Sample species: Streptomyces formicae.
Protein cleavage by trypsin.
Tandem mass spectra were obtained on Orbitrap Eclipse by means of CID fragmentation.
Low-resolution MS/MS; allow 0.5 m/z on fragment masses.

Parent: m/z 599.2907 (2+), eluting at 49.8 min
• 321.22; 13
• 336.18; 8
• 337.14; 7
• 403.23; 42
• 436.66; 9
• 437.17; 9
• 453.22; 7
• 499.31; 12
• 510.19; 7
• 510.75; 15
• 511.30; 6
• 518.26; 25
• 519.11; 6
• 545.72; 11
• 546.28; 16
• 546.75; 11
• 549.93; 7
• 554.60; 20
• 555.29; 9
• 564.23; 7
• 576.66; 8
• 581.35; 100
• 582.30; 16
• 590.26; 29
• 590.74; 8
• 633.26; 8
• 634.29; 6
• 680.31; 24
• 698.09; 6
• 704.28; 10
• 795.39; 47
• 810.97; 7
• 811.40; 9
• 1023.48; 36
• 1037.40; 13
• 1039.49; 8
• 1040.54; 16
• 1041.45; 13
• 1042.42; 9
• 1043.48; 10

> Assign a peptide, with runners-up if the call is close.
[+304.2071]-MEDDLDR [confident]

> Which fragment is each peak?
| m/z | ion |
|---|---|
| 403.23 | y3 |
| 518.26 | y4 |
| 519.11 | y4 M+1 |
| 590.26 | p-H2O++ |
| 633.26 | y5 |
| 680.31 | b3 |
| 795.39 | b4 |
| 1023.48 | b6 |